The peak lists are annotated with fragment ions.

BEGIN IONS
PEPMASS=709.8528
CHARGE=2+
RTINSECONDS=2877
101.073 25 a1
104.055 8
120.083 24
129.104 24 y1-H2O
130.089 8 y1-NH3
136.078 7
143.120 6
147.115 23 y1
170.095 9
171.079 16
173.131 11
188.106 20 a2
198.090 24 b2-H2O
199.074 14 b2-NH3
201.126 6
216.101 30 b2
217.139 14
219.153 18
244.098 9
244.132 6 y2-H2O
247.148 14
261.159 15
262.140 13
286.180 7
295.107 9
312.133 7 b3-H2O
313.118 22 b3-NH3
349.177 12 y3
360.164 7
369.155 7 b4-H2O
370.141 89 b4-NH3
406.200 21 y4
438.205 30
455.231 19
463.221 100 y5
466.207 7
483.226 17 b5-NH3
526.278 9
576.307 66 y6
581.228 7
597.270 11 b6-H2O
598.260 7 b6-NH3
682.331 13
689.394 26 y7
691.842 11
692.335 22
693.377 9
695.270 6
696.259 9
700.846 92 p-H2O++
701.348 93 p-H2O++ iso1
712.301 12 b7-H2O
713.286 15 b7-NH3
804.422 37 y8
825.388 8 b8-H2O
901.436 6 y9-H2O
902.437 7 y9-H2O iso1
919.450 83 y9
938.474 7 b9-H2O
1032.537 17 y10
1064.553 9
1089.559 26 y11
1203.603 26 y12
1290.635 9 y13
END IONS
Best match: QSNGLDDILGGSDK
Estimated confidence: 99%
Competing matches: none close
Matched intensity: 74%
Backbone bonds with an ion: 12 of 13
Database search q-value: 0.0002
From protein: Serine protease (CNY62_05420, A0A1D2LMJ5)
Order taken from the database: S12-D13

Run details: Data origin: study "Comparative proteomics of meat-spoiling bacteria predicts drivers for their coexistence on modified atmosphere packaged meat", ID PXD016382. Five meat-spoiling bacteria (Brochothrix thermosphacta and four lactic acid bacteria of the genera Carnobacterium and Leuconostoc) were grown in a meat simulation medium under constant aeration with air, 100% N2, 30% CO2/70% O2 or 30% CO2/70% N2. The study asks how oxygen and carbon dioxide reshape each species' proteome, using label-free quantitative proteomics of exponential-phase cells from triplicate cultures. Sample details: material: bacterial cells; medium: meat simulation medium; time: exponential growth phase. Digest: trypsin. Recorded with HCD fragmentation (instrument: Q Exactive HF-X).